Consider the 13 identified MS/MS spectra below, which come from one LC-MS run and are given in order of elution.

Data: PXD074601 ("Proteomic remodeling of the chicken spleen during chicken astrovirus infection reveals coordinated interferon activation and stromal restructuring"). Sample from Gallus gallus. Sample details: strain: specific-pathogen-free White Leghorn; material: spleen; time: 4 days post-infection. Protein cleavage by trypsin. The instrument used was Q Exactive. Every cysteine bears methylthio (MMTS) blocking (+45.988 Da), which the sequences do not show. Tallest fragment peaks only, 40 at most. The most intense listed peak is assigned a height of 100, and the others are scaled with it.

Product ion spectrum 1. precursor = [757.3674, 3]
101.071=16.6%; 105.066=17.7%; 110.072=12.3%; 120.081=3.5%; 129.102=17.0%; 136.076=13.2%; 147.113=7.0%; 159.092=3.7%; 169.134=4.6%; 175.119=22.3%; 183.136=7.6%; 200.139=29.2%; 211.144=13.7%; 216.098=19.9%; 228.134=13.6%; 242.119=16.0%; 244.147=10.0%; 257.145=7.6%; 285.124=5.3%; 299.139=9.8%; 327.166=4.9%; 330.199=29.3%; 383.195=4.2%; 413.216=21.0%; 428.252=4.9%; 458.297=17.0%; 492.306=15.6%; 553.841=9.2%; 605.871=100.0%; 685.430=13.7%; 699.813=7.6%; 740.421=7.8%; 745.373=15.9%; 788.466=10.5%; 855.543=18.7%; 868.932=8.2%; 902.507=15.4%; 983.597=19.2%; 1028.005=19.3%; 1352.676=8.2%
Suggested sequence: SQNSVQHHTDAYNTSNLVVR
Match confidence: probable
Formula: C94H148N32O34 | Calculated monoisotopic mass: 2269.0836 Da
Interpreted peaks: y1 (175.119) | b2 (216.098) | y18^2 (1028.005) | Imm-Q (101.071) | y13^2 (745.373) | y8 (902.507) | Imm-Y (136.076) | Imm-H (110.072) | y7 (788.466) | y12 (1352.676) | y15-H2O^2 (868.932)

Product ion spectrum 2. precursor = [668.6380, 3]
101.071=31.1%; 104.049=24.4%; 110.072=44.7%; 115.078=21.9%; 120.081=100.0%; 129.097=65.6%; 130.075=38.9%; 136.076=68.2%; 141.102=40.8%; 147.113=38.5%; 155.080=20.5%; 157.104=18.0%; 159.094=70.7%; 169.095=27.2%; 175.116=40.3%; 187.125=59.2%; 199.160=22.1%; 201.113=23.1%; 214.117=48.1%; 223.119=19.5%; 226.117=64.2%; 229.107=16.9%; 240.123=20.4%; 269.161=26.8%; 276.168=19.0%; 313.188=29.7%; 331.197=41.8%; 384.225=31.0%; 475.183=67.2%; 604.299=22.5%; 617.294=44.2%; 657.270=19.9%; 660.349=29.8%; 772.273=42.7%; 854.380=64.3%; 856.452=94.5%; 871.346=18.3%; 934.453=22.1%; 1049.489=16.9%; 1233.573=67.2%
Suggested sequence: AGPAPDFDPSDWTNEKEK
Match confidence: probable
Formula: C88H126N22O32 | Calculated monoisotopic mass: 2002.8908 Da
Interpreted peaks: Imm-F (120.081) | Imm-W (159.094) | y10 (1233.573) | PDFD internal (475.183) | y14^2 (854.380) | b3 (226.117) | y10^2 (617.294) | y1 (147.113) | a2 (101.071) | y7 (934.453) | y8 (1049.489)

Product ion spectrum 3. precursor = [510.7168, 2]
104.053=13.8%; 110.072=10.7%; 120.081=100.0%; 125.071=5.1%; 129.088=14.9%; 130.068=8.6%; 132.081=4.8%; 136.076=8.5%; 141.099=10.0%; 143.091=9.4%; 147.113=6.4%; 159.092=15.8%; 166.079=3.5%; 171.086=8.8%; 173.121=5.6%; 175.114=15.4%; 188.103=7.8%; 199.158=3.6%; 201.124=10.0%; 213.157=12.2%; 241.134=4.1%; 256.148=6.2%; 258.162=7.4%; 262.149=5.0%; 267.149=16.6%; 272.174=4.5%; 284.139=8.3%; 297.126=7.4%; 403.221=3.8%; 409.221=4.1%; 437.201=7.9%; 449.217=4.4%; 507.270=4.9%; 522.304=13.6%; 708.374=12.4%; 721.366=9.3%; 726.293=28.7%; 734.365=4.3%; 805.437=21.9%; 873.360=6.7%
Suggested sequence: FFSSDICR
Match confidence: probable
Formula: C44H65N11O13S2 | Calculated monoisotopic mass: 1019.4205 Da
Interpreted peaks: Imm-F (120.081) | y6 (726.293) | a2 (267.149) | y3 (437.201) | y7 (873.360)

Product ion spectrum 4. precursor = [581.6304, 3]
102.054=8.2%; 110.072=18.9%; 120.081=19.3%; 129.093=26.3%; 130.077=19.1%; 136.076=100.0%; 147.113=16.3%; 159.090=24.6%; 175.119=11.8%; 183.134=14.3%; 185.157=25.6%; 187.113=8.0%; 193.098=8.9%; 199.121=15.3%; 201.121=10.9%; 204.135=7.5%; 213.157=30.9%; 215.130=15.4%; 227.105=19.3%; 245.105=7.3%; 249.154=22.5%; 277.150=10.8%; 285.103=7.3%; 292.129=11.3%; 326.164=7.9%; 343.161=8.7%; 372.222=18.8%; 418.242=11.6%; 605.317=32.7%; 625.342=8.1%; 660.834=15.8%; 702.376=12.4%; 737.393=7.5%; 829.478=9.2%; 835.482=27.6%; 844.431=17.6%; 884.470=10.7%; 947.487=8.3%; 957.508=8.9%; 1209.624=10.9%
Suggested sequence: AGYLEPEVFHLNPEK
Match confidence: probable
Formula: C81H119N19O24 | Calculated monoisotopic mass: 1741.8675 Da
Interpreted peaks: Imm-Y (136.076) | y10^2 (605.317) | Imm-F (120.081) | Imm-H (110.072) | y1 (147.113) | y11-H2O^2 (660.834) | b3 (292.129) | y10 (1209.624) | y7 (884.470) | Imm-E (102.054) | y6 (737.393)

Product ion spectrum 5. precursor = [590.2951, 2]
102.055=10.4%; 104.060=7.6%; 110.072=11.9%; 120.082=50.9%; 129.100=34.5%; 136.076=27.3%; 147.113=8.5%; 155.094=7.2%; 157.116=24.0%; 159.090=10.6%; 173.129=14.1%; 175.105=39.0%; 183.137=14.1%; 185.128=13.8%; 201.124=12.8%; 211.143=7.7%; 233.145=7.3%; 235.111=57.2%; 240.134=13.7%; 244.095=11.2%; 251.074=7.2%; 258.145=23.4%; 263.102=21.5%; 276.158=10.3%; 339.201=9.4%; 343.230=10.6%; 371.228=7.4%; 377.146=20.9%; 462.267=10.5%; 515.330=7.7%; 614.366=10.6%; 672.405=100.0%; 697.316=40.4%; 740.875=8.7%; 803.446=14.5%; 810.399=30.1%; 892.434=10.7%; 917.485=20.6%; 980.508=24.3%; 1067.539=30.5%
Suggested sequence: DFNMPLSISR
Match confidence: probable
Formula: C51H82N14O16S | Calculated monoisotopic mass: 1178.5754 Da
Interpreted peaks: y6 (672.405) | a2 (235.111) | Imm-F (120.082) | b2 (263.102) | b3 (377.146) | y8 (917.485) | y7 (803.446) | y4 (462.267)
Looks chimeric with: ISGLIYEETR [z=2] - b2 (201.124) | b3 (258.145) | b4 (371.228) | y5 (697.316) | y6 (810.399) | y8 (980.508) | y9 (1067.539)

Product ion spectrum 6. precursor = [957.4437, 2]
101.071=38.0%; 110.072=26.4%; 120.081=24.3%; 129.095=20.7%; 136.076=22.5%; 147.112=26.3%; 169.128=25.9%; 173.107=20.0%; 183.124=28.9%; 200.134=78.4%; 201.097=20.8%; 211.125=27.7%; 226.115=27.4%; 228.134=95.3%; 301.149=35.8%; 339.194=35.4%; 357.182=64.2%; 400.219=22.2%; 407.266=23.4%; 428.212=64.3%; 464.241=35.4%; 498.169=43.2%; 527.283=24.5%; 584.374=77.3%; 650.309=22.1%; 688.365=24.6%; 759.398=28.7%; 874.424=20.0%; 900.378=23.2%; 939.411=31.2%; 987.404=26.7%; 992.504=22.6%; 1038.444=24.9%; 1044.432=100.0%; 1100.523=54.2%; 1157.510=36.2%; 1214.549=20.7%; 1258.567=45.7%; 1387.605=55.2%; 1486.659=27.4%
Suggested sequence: NLEAVETLGSTSTICSDK
Match confidence: confident
Formula: C77H132N20O32S2 | Calculated monoisotopic mass: 1912.8758 Da
Interpreted peaks: y10 (1044.432) | b2 (228.134) | b4 (428.212) | b3 (357.182) | y13 (1387.605) | y12 (1258.567) | y4 (498.169) | y11 (1157.510) | y14 (1486.659) | y9 (987.404) | y1 (147.112) | b5 (527.283) | y8 (900.378) | a4 (400.219)

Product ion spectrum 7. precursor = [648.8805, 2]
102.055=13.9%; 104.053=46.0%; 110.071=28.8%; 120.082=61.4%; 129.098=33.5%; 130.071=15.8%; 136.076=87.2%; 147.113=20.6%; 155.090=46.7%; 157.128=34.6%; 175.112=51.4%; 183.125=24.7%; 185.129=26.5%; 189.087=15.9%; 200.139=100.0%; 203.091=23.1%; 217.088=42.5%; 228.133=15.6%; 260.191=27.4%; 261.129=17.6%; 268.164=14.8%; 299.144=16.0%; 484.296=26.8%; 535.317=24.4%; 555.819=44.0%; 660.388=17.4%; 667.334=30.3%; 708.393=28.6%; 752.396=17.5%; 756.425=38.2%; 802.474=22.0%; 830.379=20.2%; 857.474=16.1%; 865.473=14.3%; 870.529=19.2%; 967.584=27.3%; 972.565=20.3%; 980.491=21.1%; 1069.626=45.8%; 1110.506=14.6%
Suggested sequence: NIPGITLLDVNK
Match confidence: probable
Formula: C58H101N15O18 | Calculated monoisotopic mass: 1295.7449 Da
Interpreted peaks: a2 (200.139) | y10 (1069.626) | y10^2 (535.317) | y7 (802.474) | y1 (147.113) | y9 (972.565) | b2 (228.133) | IPG internal (268.164)

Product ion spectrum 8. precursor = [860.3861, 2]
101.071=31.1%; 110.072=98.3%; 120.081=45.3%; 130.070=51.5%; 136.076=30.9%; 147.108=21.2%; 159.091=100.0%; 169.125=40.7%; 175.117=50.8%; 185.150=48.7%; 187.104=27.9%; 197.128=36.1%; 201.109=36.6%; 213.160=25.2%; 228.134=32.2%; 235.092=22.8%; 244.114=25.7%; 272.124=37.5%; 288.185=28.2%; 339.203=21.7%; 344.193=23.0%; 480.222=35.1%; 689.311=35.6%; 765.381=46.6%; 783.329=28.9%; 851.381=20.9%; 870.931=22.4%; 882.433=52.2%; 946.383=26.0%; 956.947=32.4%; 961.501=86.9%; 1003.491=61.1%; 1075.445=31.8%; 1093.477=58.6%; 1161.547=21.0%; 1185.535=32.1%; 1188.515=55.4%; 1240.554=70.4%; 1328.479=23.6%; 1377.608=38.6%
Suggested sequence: [+42.0106]-ASAAHFSEEEMAELR
Match confidence: probable
Formula: C72H110N20O27S | Calculated monoisotopic mass: 1718.7570 Da
Interpreted peaks: Imm-H (110.072) | y10 (1240.554) | y9 (1093.477) | y1 (175.117) | Imm-F (120.081) | y11 (1377.608) | b3 (272.124) | y11^2 (689.311) | b5 (480.222) | p-H2O^2 (851.381)

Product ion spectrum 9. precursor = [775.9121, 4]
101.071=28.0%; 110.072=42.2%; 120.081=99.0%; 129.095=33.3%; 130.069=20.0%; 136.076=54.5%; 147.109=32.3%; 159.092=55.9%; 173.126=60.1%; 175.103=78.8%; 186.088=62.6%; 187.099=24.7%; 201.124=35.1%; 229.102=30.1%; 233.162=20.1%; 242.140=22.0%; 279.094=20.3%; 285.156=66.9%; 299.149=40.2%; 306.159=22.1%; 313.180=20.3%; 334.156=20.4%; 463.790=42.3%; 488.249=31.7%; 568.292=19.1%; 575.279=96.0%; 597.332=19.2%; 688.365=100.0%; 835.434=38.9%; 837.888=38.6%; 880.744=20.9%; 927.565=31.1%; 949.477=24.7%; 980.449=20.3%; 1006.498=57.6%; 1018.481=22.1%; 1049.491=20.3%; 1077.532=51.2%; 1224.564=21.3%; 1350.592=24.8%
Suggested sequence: NAVAQLIQVAGHPNVVINNAAGNFISPSER
Match confidence: probable
Formula: C135H218N42O42 | Calculated monoisotopic mass: 3099.6214 Da
Interpreted peaks: y6 (688.365) | Imm-F (120.081) | y5 (575.279) | b3 (285.156) | b2 (186.088) | y9 (1006.498) | y10 (1077.532) | Imm-H (110.072) | y7 (835.434) | IS internal (201.124) | y4 (488.249) | Imm-Q (101.071) | y8 (949.477) | b6 (597.332)

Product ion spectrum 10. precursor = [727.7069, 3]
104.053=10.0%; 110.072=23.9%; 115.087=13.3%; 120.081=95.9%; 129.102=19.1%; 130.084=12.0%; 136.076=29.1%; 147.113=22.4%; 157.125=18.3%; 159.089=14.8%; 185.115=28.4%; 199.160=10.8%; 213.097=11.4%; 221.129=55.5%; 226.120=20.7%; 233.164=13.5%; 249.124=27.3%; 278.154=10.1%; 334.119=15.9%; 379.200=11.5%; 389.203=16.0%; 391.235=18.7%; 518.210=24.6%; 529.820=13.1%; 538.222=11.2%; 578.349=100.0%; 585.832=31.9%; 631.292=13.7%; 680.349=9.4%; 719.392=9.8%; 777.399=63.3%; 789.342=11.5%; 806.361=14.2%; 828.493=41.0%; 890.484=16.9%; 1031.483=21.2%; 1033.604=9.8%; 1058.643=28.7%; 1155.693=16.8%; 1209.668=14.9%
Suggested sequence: LGYAGNTEPQFIIPSCIAIK
Match confidence: probable
Formula: C99H157N23O28S2 | Calculated monoisotopic mass: 2180.1010 Da
Interpreted peaks: Imm-F (120.081) | y7 (777.399) | Imm-Y (136.076) | PSCIA internal (518.210) | y1 (147.113) | b10 (1031.483) | y1-H2O (129.102) | y8 (890.484) | y7^2 (389.203) | b8 (806.361) | PSCIAI internal (631.292) | b8-NH3 (789.342) | y6 (680.349)

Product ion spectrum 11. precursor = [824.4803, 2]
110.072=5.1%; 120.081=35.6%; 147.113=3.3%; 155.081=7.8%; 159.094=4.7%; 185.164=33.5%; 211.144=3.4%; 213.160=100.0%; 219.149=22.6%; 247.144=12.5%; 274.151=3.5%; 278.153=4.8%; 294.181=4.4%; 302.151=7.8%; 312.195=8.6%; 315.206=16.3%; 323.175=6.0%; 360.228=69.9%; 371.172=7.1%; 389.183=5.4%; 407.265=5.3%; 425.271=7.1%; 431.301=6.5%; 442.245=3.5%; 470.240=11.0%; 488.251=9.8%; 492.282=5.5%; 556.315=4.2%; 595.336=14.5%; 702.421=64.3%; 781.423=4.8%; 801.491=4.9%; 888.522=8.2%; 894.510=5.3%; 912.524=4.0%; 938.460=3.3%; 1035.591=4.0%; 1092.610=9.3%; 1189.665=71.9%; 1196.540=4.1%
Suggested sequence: IVFVPGFSVPLTIMK
Match confidence: confident
Formula: C81H130N16O18S | Calculated monoisotopic mass: 1646.9470 Da
Interpreted peaks: b2 (213.160) | y11 (1189.665) | b3 (360.228) | y6 (702.421) | Imm-F (120.081) | a2 (185.164) | VF-CO internal (219.149) | y11^2 (595.336) | VF internal (247.144) | PGFSV internal (488.251) | y10 (1092.610) | y8 (888.522) | PG internal (155.081) | PGF internal (302.151) | y4 (492.282) | PGFS internal (389.183) | y7 (801.491) | y2 (278.153) | PLTIM internal (556.315) | y9 (1035.591) | PL internal (211.144) | y1 (147.113)

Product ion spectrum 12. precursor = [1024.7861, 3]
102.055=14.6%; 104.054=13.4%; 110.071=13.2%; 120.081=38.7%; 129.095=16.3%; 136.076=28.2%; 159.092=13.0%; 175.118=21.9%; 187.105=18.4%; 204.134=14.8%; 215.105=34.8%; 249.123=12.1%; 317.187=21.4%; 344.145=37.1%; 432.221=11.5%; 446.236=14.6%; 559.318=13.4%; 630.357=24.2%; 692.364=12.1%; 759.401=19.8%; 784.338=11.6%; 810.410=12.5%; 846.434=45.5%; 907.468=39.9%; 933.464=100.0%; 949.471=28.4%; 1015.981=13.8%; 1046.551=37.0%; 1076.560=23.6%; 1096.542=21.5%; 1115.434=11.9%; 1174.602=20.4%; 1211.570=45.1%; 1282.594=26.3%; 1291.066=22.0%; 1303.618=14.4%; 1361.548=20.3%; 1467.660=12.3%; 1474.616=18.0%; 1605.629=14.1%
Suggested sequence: FTLDCTHPVEDGIMDAANFEQFLQER
Match confidence: probable
Formula: C133H198N34O44S3 | Calculated monoisotopic mass: 3071.3463 Da
Interpreted peaks: Imm-F (120.081) | y7 (949.471) | y1 (175.118) | y8 (1096.542) | b12 (1361.548) | b13 (1474.616) | Imm-E (102.055) | Imm-M (104.054) | Imm-H (110.071) | y5 (692.364) | b2 (249.123) | y3 (432.221)
Looks chimeric with: VDEFPLCGHMVSDEYEQLSSEALEAAR [z=3] - b3 (344.145) | y4 (446.236) | y5 (559.318) | y6 (630.357) | y7 (759.401) | y8 (846.434) | y9 (933.464) | y10 (1046.551) | y11 (1174.602) | b14 (1605.629)

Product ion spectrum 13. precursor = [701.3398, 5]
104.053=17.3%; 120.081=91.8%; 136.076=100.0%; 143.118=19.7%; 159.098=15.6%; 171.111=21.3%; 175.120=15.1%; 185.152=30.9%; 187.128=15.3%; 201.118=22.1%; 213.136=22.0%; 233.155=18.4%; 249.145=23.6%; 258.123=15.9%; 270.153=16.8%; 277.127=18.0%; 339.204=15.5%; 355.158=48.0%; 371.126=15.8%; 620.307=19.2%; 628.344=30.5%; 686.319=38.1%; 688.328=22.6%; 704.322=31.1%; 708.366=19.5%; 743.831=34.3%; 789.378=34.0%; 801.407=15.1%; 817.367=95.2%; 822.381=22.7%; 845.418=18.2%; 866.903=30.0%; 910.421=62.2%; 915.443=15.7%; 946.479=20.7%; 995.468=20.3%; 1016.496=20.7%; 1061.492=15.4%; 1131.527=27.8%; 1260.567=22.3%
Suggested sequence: FQSSAVMALQEASEAYLVGLFEDTNLCAIHAK
Match confidence: probable
Formula: C154H240N38O49S3 | Calculated monoisotopic mass: 3501.6618 Da
Interpreted peaks: Imm-Y (136.076) | Imm-F (120.081) | y14^2 (789.378) | y12^2 (704.322) | y10 (1131.527) | b8 (822.381) | y6 (688.328) | y11 (1260.567) | y9 (1016.496) | b6 (620.307) | Imm-M (104.053) | b2-H2O (258.123) | y8 (915.443) | y7 (801.407)